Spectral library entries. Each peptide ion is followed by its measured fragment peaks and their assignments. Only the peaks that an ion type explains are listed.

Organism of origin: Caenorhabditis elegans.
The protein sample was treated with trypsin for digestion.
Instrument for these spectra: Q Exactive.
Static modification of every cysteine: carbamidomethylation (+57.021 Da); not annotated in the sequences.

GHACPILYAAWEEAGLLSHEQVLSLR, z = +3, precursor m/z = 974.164
(211.144 10) [int. PI]; (248.115 19) [b3-18]; (266.124 100) [b3]; (288.203 7) [y2]; (324.228 13) [int. PIL]
(371.174 14) [int. CPI]; (375.237 20) [y3]; (398.160 32) [a4]; (426.155 89) [b4]; (484.260 7) [int. CPIL]
(487.291 7) [int. PILY]; (488.319 24) [y4]; (491.278 14) [y8^2+]; (534.795 8) [y9^2+]; (558.329 8) [int. PILYA]
(587.387 9) [y5]; (591.337 15) [y10^2+]; (629.365 13) [int. PILYAA]; (636.289 17) [b6]; (676.389 7) [y12^2+]
(676.889 9) [y12^2+ 13C]; (685.320 8) [b12^2+]; (711.911 12) [y13^2+]; (715.446 24) [y6]; (749.377 27) [b7]
(776.429 8) [y14^2+]; (776.930 11) [y14^2+ 13C]; (813.873 8) [b15^2+]; (844.490 38) [y7]; (912.444 16) [b8]
(933.987 17) [y16^2+]; (969.499 15) [y17^2+]; (981.547 38) [y8]; (1005.021 17) [y18^2+]; (1054.513 33) [b10]
(1068.579 99) [y9]; (1086.554 29) [y19^2+]; (1143.097 23) [y20^2+]; (1181.664 64) [y10]; (1294.757 14) [y11]
(1319.672 9) [y23-17^2+]; (1328.183 24) [y23^2+]; (1351.766 50) [y12]; (1422.804 33) [y13]; (1551.857 27) [y14]
(1680.900 29) [y15]; (1866.975 20) [y16]; (1938.029 20) [y17]; (2009.034 11) [y18]; (2010.045 16) [y18 13C]
(2172.080 10) [y19]
Posterior probability: 99%

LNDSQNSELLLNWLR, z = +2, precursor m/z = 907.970
(175.119 38) [y1]; (211.107 7) [b2-17]; (228.134 34) [b2]; (288.202 30) [y2]; (343.162 34) [b3]
(430.191 8) [b4]; (474.283 44) [y3]; (558.254 9) [b5]; (571.299 6) [y4-17]; (588.327 73) [y4]
(701.408 97) [y5]; (814.493 100) [y6]; (927.575 62) [y7]; (1001.456 8) [b9]; (1056.623 48) [y8]
(1143.656 82) [y9]; (1240.653 23) [y10-17]; (1257.689 82) [y10]; (1385.739 20) [y11]; (1472.796 16) [y12]
(1587.824 23) [y13]
Posterior probability: 99%